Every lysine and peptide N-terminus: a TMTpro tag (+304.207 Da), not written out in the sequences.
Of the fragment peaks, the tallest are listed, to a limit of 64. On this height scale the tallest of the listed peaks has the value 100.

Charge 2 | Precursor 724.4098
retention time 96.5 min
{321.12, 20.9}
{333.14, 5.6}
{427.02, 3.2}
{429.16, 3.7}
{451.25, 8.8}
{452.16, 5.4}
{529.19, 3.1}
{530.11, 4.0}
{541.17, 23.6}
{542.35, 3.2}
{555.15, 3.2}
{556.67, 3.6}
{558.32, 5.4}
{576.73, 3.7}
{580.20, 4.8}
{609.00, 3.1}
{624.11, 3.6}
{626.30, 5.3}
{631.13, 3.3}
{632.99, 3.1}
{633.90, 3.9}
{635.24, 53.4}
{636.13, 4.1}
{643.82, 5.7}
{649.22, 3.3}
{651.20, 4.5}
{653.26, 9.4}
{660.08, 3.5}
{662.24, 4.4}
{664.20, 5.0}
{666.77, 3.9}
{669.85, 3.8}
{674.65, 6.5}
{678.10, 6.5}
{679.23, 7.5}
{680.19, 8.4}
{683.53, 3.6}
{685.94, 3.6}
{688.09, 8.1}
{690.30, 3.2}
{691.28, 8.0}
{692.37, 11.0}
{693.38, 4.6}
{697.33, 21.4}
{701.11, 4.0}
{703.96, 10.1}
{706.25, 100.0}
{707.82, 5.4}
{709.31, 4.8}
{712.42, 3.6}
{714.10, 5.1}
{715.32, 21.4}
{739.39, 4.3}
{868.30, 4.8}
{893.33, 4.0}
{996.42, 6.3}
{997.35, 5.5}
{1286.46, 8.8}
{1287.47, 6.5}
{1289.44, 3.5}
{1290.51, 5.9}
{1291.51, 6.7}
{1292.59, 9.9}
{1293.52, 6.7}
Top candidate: FCALEEK (fairly high, 90%)
Modifications: only the fixed ones
Chemical formula: C53[13C]14H108N10[15N]4O18S
Monoisotopic mass: 1446.8038 Da
Precursor error: +0.9 ppm
Bonds covered: 5 of 6
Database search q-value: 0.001
Species: Homo sapiens
Annotated peaks: 451.25 -> y1; 555.15 -> b2; 626.30 -> b3; 692.37 -> y3-17; 693.38 -> y3-17 iso1; 709.31 -> y3; 715.32 -> prec-18^2; 739.39 -> b4; 996.42 -> y6

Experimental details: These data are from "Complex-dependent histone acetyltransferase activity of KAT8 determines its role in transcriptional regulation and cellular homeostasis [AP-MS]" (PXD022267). The sample was obtained from Homo sapiens. Anti-FLAG M2 immunoprecipitation from THP-1 lysates, on-bead LysC/trypsin digestion, TMTpro 16-plex labelling, high-pH reversed-phase fractionation into superfractions; nanoAcquity UPLC, 50 cm EasySpray column, Orbitrap Fusion Lumos SPS-MS3. Sample details: strain: THP-1; material: cells, anti-FLAG immunoprecipitate; treatment: anti-FLAG pull-down; mixed bait: parental, FLAG-KANSL2, FLAG-KANSL3, FLAG-KAT8. Enzyme: trypsin. The instrument in this experiment was Orbitrap Fusion Lumos; ions were fragmented by CID. Fragment tolerance: 0.5 m/z.